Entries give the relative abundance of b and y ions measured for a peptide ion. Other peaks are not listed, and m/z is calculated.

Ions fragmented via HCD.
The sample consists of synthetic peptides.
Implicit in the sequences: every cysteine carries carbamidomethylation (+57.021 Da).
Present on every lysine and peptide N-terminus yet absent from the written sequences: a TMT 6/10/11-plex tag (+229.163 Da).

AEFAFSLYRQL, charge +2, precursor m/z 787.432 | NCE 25
260.160	8	y2
301.207	39	b1
416.262	7	y3
430.250	54	b2
499.277	6	y8++
577.318	20	b3
579.325	11	y4
648.355	23	b4
657.856	100	b9++
692.409	10	y5
721.885	55	b10++
779.441	39	y6
795.424	18	b5
882.456	16	b6
926.509	17	y7
995.540	19	b7
997.547	13	y8
1144.615	29	y9
1158.603	10	b8
1273.658	17	y10

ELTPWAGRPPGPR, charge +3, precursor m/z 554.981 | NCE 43
175.119	19	y1
213.627	1	y4++
262.153	8	y5++
272.172	4	y2
329.193	6	y3
340.204	1	y6++
359.213	46	b1
368.714	1	y7++
404.233	3	y8++
426.246	20	y4
472.297	51	b2
497.272	2	y9++
523.299	73	y5
545.799	25	y10++
570.822	10	b8++
573.345	100	b3
596.323	6	y11++
619.348	2	b9++
652.865	8	y12++
670.397	1	b4
696.385	4	b11++
736.421	3	y7
744.912	2	b12++
807.458	3	y8
856.477	5	b5
927.514	3	b6
984.535	2	b7
993.538	1	y9
1090.590	8	y10

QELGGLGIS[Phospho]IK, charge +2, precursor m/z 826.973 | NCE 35
358.229	15	b1
376.276	39	y1
487.271	23	b2
489.360	15	y2
527.299	1	y8++
600.355	13	b3
657.377	7	b4
714.398	10	b5
827.482	100	b6
884.504	10	b7
997.588	7	b8